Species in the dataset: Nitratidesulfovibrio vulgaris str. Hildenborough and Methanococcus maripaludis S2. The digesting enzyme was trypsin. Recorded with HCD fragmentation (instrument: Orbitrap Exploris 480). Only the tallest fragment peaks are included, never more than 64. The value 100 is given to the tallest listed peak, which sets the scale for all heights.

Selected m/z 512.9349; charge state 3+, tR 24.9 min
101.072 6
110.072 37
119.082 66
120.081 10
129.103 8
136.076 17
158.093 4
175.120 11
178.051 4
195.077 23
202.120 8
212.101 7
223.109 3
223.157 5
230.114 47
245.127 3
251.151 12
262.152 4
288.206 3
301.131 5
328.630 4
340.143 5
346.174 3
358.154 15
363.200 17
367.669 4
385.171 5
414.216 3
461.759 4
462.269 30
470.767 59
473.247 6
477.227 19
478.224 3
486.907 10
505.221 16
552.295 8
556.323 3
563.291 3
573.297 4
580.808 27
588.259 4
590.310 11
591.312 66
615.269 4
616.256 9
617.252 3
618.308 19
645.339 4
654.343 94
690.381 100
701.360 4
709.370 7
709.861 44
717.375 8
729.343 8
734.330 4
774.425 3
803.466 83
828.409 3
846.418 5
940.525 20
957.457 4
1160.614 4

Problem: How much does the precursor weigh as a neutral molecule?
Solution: Evaluating 3 × (m/z − 1.00728) gives 1535.783 Da.

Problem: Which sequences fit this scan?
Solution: TQFGYHLVEVTSR (0.99)

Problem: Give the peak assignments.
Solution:
imm(Q)	101.072
imm(H)	110.072
imm(F)	120.081
imm(Y)	136.076
y1-NH3	158.093
y1	175.120
a2	202.120
b2-H2O	212.101
int(HL-CO)	223.157
b2	230.114
y2-NH3	245.127
int(HL)	251.151
y2	262.152
int(YH)	301.131
y3-NH3	346.174
int(GYH)	358.154
y3	363.200
b6(2+)	367.669
int(YHL)	414.216
y8-H2O(2+)	461.759
y4	462.269
y8(2+)	470.767
int(FGYH)	505.221
y9(2+)	552.295
y5-H2O	573.297
y10(2+)	580.808
y5	591.312
y11-H2O(2+)	645.339
y11(2+)	654.343
y6	690.381
y12-H2O(2+)	709.370
y12-NH3(2+)	709.861
b6	734.330
y7	803.466
y8	940.525
y10	1160.614

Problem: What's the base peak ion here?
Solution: The signal at m/z 690.381 is annotated y6: the last 6 residues (VEVTSR), charge 1+.

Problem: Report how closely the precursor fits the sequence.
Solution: The expected m/z is 512.9317, making the error +6.3 ppm.